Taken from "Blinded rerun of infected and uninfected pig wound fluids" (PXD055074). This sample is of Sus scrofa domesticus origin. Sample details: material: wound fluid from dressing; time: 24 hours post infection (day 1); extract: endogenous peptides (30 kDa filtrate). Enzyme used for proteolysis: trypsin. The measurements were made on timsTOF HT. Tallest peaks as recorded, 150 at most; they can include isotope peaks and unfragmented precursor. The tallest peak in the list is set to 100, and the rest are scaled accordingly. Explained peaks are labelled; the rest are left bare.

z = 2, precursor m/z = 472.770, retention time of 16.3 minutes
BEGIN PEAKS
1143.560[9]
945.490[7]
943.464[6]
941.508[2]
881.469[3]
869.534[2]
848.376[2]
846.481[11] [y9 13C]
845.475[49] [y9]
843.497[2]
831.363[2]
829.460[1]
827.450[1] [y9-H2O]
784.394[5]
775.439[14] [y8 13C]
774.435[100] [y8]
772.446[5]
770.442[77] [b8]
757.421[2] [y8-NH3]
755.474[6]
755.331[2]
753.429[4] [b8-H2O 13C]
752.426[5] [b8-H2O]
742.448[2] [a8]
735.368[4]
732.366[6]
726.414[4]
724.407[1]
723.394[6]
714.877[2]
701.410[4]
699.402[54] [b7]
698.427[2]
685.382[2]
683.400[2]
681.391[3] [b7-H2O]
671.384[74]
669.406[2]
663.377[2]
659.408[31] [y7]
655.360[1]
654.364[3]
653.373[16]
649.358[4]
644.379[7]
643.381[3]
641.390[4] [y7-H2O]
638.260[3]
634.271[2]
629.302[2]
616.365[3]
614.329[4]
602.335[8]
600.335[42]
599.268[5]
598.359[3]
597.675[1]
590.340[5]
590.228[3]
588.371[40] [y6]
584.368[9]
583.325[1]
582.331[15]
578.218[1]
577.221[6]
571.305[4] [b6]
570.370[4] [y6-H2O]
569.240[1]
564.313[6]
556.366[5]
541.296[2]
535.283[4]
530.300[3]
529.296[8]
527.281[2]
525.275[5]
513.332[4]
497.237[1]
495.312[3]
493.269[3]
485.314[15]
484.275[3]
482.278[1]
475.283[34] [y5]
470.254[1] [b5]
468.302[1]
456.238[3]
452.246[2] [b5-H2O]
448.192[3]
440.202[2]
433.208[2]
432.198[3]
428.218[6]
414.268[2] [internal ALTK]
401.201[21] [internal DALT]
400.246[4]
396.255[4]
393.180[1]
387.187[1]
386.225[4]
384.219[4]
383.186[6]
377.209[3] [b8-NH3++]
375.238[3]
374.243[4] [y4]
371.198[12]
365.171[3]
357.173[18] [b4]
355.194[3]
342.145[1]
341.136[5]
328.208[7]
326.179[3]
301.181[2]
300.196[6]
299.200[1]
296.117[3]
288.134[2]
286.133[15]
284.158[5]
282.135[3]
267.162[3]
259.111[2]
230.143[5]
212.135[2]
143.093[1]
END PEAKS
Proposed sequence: VADALTKAVG, probability 0.99
Share of listed intensity explained: 49%
Backbone bonds with an ion: 8 of 9
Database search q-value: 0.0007
Precursor neutral mass: 943.525 Da
Peptide ends: one end was not made by the enzyme
Residues whose order the peaks leave open: V9-G10